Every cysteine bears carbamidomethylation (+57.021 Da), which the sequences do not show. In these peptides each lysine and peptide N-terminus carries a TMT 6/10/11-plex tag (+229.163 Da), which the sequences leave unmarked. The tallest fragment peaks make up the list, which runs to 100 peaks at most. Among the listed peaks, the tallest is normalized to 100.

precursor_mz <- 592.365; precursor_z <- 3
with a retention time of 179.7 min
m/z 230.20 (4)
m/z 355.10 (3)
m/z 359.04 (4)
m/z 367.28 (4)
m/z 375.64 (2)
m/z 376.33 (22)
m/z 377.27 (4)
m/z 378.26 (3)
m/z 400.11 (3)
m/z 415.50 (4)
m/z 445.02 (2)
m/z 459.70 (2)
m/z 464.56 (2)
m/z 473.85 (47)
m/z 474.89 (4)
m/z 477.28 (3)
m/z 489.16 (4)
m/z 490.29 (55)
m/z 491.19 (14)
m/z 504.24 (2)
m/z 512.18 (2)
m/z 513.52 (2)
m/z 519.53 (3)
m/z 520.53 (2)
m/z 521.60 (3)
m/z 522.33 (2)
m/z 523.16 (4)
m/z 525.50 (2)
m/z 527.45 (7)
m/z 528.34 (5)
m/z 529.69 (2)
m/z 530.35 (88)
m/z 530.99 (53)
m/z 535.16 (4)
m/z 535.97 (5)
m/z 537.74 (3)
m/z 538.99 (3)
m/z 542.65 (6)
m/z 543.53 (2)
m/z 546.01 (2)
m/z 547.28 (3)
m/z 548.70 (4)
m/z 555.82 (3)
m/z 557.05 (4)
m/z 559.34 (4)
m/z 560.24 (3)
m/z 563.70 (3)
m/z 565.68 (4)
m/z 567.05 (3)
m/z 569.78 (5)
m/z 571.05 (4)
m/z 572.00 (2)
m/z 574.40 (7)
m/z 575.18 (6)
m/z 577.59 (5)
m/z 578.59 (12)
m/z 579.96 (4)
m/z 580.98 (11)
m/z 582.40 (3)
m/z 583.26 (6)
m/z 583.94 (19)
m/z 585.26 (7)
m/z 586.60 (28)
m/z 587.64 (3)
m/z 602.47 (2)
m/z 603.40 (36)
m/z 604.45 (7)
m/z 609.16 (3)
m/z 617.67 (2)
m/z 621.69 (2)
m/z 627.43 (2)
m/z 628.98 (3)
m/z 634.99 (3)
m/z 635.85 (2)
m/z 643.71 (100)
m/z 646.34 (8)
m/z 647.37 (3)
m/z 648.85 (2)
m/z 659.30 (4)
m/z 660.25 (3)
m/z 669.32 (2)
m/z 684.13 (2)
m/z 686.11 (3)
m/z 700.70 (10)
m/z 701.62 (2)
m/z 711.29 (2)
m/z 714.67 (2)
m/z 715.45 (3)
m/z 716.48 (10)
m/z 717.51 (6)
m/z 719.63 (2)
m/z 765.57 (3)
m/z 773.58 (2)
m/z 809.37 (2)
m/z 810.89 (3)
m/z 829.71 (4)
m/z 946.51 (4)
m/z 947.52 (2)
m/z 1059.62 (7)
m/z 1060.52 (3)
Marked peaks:
y1 +K: 376.33
y2 +N: 490.29
y3 +I: 603.40
y4 +L: 716.48
b3 +AVM[Oxidation]: 547.28
b4 +V: 646.34
b7 +SNV: 946.51
b7 2+: 473.85
b8 +L: 1059.62
b8 2+: 530.35
b10 2+ +LI: 643.71
b11 2+ +N: 700.70
b5-H2O: 715.45
y1 M+1: 377.27
y2 M+1: 491.19
y3 M+1: 604.45
b4 M+1: 647.37
y4 M+1: 717.51
b7 M+1: 947.52
b8 M+1: 1060.52
Putative peptide: AVM[Oxidation]VSNVLLINK
P(correct): 0.99
Chemical formula: C74[13C]8H145N17[15N]2O21S | Calculated mass: 1774.0792 Da | Bond coverage: 7 of 11 | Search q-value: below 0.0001 | From protein: Guanine deaminase (Gda, Q9WTT6) | Residues whose order the peaks leave open: A1-M3, S5-V7

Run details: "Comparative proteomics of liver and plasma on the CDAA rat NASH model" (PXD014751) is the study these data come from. Sampled organism(s): Rattus norvegicus. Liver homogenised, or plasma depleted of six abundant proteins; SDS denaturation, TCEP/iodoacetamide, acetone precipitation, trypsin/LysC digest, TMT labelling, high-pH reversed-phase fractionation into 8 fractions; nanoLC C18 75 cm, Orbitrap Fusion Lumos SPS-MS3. Sample conditions: strain: Han Wistar (RjHan:WI); time: 12 weeks on diet; diet: CDAA and CSAA animals mixed in one TMT plex. The sample was digested using trypsin. Mass spectrometer Orbitrap Fusion Lumos, fragmentation CID. Low-resolution MS/MS; allow 0.5 m/z on fragment masses.